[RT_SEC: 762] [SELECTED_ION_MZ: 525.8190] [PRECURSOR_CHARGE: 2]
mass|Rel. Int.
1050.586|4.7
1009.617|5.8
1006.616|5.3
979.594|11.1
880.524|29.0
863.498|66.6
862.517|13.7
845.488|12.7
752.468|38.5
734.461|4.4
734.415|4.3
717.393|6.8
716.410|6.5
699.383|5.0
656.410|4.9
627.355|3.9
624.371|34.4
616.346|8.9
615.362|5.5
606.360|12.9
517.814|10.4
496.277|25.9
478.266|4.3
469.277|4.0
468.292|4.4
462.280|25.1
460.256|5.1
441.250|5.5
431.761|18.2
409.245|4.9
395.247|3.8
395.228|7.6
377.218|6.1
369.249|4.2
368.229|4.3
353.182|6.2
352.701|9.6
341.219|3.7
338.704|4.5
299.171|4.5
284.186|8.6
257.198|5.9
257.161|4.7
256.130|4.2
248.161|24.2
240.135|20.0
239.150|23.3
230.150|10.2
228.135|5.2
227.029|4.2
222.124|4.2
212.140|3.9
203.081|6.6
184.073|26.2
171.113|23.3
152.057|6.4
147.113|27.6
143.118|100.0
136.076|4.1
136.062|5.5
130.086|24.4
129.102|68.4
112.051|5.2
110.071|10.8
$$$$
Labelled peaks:
147.113: y1 +K
248.161: y2 +T
395.228: y3 +F
496.277: y4 +T
624.371: y5 +K
752.468: y6 +K
880.524: y7 +Q
979.594: y8 +V
171.113: b2 +AV
299.171: b3 +Q
656.410: b6 +KKT
129.102: y1-H2O
130.086: y1-NH3
230.150: y2-H2O
377.218: y3-H2O
478.266: y4-H2O
606.360: y5-H2O
734.461: y6-H2O
862.517: y7-H2O
863.498: y7-NH3
431.761: y7-H2O(2+)
143.118: a2
228.135: internal-VQ
257.161: internal-QK
257.198: internal-KK
Proposed sequence: AVQKKTFTK
P(correct): 99%
Modifications: none | Calculated monoisotopic mass: 1049.6233 Da | Mass error: +0.1 ppm | Explained intensity: 66% | Backbone bonds with an ion: 8 of 8

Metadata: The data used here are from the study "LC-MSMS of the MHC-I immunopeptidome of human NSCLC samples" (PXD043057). Organism of origin: Homo sapiens. Sample details: material: lung tumor tissue; clinical group: non-small cell lung carcinoma; extract: MHC class I immunoprecipitation (W6/32), eluted peptides. Enzyme: none (no digestion step). The experiment used orbitrap as its mass spectrometer.